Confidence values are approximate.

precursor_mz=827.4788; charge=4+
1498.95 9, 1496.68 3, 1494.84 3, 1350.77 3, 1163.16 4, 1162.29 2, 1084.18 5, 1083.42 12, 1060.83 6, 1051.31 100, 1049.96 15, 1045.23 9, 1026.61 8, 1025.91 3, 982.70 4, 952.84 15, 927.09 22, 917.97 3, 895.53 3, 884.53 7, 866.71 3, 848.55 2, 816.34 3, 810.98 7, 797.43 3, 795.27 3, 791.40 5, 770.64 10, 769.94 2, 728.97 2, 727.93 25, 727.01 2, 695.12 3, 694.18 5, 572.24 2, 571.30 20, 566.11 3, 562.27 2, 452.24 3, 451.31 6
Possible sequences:
- [TMTpro]-FGLSK[TMTpro]PSEPSEPTITK[TMTpro]EDK[TMTpro]	0.99
Modified residues: a TMTpro tag on the N-terminus, a TMTpro tag on K5, a TMTpro tag on K16 and a TMTpro tag on K19
Elemental formula: C124[13C]28H248N26[15N]8O45
Monoisotopic mass: 3305.8865 Da
Mass error: -0.1 ppm
Intensity explained: 38%
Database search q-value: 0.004
Protein's organism: Homo sapiens
Observed mass: 3305.886 Da
Stretches of unproven order: F1-K5, P6-E8, P9-E11, P12-D18
Peak assignments:
727.93	b_8²⁺
927.09	y_11²⁺
571.30	b_5²⁺
952.84	y_18³⁺ or b_18³⁺
1083.42	y_14²⁺
770.64	y_8²⁺
810.98	b_10-H2O²⁺
884.53	b_11²⁺
451.31	y_1
982.70	y_12-H2O²⁺
917.97	y_11-H2O²⁺

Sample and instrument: The biological material was derived from Homo sapiens. The study asks how extracellular matrix remodelling in heart failure changes the RNA-binding protein hnRNPC, its localisation to the sarcomeric Z-disk, and alternative splicing. The proteomics part uses hnRNPC immunoprecipitation and TMT-labelled quantitative proteomics. Digestion: trypsin. Acquisition details: instrument Orbitrap Fusion Lumos, fragmentation CID. Fragment m/z values are accurate only to about 0.5.